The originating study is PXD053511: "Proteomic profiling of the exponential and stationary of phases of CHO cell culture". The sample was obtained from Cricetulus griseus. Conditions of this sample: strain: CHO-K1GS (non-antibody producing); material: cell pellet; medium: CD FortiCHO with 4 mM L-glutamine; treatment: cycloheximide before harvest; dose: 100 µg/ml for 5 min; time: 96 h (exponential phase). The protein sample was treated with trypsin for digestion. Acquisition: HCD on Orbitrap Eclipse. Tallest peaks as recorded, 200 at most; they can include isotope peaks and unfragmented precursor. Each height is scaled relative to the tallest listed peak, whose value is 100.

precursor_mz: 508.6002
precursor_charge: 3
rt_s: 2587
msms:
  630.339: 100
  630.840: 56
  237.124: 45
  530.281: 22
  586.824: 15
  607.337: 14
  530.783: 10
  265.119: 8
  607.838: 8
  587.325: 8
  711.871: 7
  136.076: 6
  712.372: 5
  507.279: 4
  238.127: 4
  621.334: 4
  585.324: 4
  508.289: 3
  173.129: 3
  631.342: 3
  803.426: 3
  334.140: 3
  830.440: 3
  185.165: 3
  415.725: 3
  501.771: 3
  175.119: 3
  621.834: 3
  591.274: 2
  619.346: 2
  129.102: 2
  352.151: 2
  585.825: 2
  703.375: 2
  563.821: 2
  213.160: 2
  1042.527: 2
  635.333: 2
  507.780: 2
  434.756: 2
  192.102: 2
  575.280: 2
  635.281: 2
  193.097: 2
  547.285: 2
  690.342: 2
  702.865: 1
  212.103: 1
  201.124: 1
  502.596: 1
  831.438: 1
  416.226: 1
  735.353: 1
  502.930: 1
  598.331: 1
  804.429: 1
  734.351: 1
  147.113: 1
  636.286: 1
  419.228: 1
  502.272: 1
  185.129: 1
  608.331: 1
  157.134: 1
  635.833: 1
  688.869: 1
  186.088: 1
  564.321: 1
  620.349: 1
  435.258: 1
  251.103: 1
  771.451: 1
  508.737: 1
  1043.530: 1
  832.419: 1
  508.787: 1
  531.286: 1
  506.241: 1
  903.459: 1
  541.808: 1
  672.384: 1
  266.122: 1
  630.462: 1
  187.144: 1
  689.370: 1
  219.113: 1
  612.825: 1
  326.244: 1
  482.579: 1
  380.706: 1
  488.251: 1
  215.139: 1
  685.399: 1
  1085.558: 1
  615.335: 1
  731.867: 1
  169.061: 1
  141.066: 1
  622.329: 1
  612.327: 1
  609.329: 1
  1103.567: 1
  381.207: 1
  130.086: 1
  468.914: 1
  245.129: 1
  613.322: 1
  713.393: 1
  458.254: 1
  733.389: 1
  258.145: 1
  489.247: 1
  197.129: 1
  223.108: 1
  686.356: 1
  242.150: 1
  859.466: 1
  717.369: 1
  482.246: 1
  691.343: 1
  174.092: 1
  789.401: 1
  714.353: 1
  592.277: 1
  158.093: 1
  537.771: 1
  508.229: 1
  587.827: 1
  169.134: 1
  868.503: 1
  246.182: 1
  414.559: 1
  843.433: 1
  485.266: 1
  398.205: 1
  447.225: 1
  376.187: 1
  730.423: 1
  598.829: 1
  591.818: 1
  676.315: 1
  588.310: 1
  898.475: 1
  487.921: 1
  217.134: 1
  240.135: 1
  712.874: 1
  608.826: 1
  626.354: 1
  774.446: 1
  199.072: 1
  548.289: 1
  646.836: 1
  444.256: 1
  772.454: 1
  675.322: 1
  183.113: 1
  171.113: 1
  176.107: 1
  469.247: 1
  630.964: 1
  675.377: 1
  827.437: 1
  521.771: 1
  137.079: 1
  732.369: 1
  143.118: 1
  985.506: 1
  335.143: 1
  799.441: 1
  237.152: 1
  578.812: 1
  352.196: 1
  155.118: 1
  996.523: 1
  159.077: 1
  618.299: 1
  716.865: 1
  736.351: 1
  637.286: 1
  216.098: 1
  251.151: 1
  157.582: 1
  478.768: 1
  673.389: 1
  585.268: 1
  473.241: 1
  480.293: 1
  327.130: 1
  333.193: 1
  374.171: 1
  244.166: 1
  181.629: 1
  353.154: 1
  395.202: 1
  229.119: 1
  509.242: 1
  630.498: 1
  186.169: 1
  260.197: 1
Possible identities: {"TYSLGS(fo)ALRPSTSR": "25%", "TYSLGSALRPS(fo)TSR": "25%", "TYSLGSALRPSTS(fo)R": "25%", "TYSLGSALRPST(fo)SR": "15%", "something unlisted": "10%"}
Positional isomers that this scan does not fully resolve.
Organism: Cricetulus griseus
Ions assigned (first sequence):
immonium Y	136.076
immonium Y 13C	137.079
LG-CO internal	143.118
AL-CO internal	157.134
y(1)-NH3	158.093
LG internal	171.113
SL-CO internal	173.129
y(1)	175.119
SL-H2O internal	183.113
AL internal	185.129
SL internal	201.124
YS-CO internal	223.108
a(2)	237.124
a(2) 13C	238.127
SLG-H2O internal	240.135
YS internal	251.103
SLG internal	258.145
b(2)	265.119
b(2) 13C	266.122
b(3)-H2O	334.140
b(3)-H2O 13C	335.143
b(3)	352.151
y(6)++	352.196
b(3) 13C	353.154
y(8)++	444.256
b(4)-H2O	447.225
y(9)++	501.771
y(9)++ 13C	502.272
prec-H2O+++	502.596
prec-H2O+++ 13C	502.930
y(10)-NH3++	521.771
y(10)++	530.281
y(10)++ 13C	530.783
y(10)++ 13C2	531.286
y(5)	547.285
y(5) 13C	548.289
y(11)++	586.824
y(11)++ 13C	587.325
y(11)++ 13C2	587.827
y(12)-H2O++	621.334
y(12)-H2O++ 13C	621.834
y(12)++	630.339
y(12)++ 13C	630.840
y(12)++ 13C2	631.342
y(6)-NH3	686.356
y(13)-H2O++	702.865
y(13)++	711.871
y(13)++ 13C	712.372
y(13)++ 13C2	712.874
y(7)-NH3	799.441
y(9)-NH3	985.506
y(10)-NH3	1042.527
y(10)-NH3 13C	1043.530